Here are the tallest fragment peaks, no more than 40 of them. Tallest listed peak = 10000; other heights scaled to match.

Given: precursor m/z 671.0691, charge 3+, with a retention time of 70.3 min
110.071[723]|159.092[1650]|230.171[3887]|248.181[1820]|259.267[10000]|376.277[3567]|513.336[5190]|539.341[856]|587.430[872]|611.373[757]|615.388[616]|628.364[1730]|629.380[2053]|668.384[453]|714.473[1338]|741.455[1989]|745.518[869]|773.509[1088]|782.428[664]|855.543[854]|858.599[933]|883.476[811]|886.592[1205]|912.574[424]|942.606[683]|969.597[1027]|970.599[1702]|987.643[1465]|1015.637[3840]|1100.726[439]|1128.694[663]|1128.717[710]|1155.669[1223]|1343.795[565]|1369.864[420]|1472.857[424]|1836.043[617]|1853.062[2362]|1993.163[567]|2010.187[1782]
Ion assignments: 376.277 (y1), 539.341 (y2), 668.384 (y3), 782.428 (y4), 883.476 (y5), 587.430 (b1), 773.509 (b2), 886.592 (b3), 1015.637 (b4), 1128.717 (b5), 615.388 (b6++), 1472.857 (b8), 745.518 (a2), 858.599 (a3), 987.643 (a4), 1100.726 (a5), 159.092 (imm(W)), 230.171 (intact tag)
Top hit: [+229.1629]-K[+229.1629]WLEITNEYK[+229.1629], good
Modifications: a TMT 6/10/11-plex tag on the N-terminus, a TMT 6/10/11-plex tag on K1 and a TMT 6/10/11-plex tag on K10
Formula: C86[13C]12H154N17[15N]3O24
Theoretical neutral mass: 2010.1758 Da
Precursor error: +4.8 ppm
Share of listed intensity explained: 39%
Cleavages seen: 9 of 9
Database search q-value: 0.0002
Organism: Bacillus subtilis
Observed mass: 2010.185 Da
Residues whose order the peaks leave open: none

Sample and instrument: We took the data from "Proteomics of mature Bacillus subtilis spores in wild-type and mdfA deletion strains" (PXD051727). Organism(s): Bacillus subtilis PY79. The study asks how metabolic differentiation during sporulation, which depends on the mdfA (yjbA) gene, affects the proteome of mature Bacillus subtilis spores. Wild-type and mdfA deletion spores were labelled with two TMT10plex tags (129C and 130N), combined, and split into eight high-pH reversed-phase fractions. The digestion used trypsin. Run on Orbitrap Fusion.